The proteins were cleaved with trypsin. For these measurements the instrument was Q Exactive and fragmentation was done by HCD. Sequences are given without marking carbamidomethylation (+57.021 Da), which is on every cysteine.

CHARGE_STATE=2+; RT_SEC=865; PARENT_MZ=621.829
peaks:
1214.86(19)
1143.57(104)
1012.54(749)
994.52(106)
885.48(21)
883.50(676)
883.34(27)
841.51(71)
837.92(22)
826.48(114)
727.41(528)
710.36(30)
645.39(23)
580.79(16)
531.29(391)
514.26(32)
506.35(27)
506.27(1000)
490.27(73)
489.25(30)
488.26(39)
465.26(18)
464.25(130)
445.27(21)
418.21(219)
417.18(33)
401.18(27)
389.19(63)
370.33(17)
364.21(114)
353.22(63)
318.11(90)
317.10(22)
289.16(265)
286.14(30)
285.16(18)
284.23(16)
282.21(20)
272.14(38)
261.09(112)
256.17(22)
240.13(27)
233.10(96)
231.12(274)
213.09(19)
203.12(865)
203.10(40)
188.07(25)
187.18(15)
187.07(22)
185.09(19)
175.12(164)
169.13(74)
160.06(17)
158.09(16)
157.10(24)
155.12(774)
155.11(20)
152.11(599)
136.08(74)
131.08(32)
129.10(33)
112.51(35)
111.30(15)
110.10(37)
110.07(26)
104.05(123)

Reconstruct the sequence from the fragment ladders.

The precursor ion at m/z 621.829 carries charge 2+, so its neutral mass is 1241.643 Da.

y ions, from the C-terminus, starting at water plus a proton (19.018):
y1 175.12: +156.10 = R
y2 289.16: +114.04 = N
y3 418.21: +129.05 = E
y4 531.29: +113.08 = L/I
y(n) 727.41: +196.12 = tentatively P + V, order unknown
y(n) 826.48: +99.07 = V
y(n) 883.50: +57.02 = G
y(n) 1012.54: +129.04 = E
From the last y ion up to MH+: 230.11 = tentatively M + V, order unknown

b series from the N-terminal end, starting value H+ (1.007):
b2 231.12: +230.11 = tentatively M + V, order unknown
b(n) 417.18: +186.06 = tentatively W, or A + D, or E + G, order unknown

Sequence with mass gaps: [230.11]EGV[196.12]LENR. L = Leu or Ile.

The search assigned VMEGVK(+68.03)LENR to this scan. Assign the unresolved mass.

VM accounts for the 230.11 gap (calc. 230.109).
K(+68.03) accounts for the 196.12 gap (calc. 196.121).
Peptide mass: 1241.644 Da (calculated).

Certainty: confident
Annotation: a2 = 203.12 | y8 = 1012.54 | y7 = 883.50 | y5 = 727.41 | y4 = 531.29 | b2 = 231.12 | y2 = 289.16 | y3 = 418.21 | y1 = 175.12 | immonium M = 104.05 | y5++ = 364.21 | y6 = 826.48 | int ME = 261.09 | int ME-CO = 233.10 | int MEG = 318.11 | a4 = 389.19 | int GVK(+68.03) = 353.22 | y2-NH3 = 272.14 | b4 = 417.18 | int GV-CO = 129.10 | y4-NH3 = 514.26 | int EGV = 286.14 | y3-NH3 = 401.18 | int GV = 157.10 | int EG = 187.07 | y1-NH3 = 158.09